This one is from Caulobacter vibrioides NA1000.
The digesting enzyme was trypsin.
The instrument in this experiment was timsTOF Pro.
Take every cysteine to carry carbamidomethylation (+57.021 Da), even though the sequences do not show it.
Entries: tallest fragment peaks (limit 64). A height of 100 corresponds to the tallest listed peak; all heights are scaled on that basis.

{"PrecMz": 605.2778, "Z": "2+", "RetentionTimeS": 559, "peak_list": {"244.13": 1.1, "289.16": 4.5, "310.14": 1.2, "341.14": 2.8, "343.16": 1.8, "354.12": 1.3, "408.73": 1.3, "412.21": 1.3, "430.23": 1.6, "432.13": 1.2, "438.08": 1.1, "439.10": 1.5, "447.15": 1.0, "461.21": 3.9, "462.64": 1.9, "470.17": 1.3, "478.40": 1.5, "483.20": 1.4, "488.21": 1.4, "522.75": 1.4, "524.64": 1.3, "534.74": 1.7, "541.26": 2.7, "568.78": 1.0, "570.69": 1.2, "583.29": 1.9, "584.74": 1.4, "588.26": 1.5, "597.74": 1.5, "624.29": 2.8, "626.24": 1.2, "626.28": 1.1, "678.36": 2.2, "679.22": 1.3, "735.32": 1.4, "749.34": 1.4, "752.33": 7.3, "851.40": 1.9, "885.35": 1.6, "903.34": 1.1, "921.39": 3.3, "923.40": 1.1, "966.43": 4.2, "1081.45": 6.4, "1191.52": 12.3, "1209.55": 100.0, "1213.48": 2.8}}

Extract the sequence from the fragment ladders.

Precursor at m/z 605.2778 and 2+, hence neutral mass 1208.541 Da.

y ladder, read from the C-terminal end, beginning with water plus a proton (19.018):
y2 289.16: +270.14 = a gap that could be N + R
y4 461.21: +172.05 = a gap that could be D + G
y5 624.29: +163.08 = Y
y6 752.33: +128.04 = Q
y7 851.40: +99.07 = V
y8 966.43: +115.03 = D
y9 1081.45: +115.02 = D
Gap from the last y ion to MH+: 128.10 = K

b series, read from the N-terminus, beginning at a proton (1.007):
b2 244.13: +243.12 = a gap that could be D + K, or R + S
b(n) 749.34: +505.21 = an unresolved gap
b(n) 921.39: +172.05 = a gap that could be D + G
Last b -> MH+ - H2O (whole peptide): 270.15 = a gap that could be N + R

So far the sequence reads KDDVQY(172.05 Da)(270.14 Da), with masses in place of the unread parts.

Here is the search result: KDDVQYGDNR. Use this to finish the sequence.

172.05 Da is GD, whose residues add up to 172.048.
270.14 Da is NR, whose residues add up to 270.144.
Peptide mass: 1208.542 Da (calculated).

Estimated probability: 99%
What each peak is: 1209.55 precursor, 752.33 y6, 1081.45 y9, 289.16 y2, 966.43 y8, 461.21 y4, 921.39 b8, 624.29 y5, 341.14 b3-H2O, 851.40 y7, 343.16 internal DVQ, 735.32 y6-NH3, 749.34 b6, 244.13 b2